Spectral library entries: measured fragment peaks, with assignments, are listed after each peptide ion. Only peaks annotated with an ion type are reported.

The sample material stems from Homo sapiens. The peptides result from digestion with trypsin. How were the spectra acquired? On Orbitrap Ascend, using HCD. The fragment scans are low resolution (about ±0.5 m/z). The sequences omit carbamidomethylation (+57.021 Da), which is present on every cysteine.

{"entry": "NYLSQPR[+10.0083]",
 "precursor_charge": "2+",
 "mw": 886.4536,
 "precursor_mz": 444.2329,
 "mz": [136.1, 167.1, 185.1, 250.1, 260.2, 264.2, 278.1, 282.2, 374.2, 391.2, 497.3, 592.3, 610.4, 756.4],
 "intensity": [337, 56, 468, 441, 871, 177, 80, 128, 45, 84, 687, 39, 999, 62],
 "ion": ["immonium Y", "y1-H2O", "y1", "a2", "b2-H2O", "y2-H2O", "b2", "y2", "b3-NH3", "b3", "y4", "y5-H2O", "y5", "y6-NH3"]}
Estimated confidence: 99%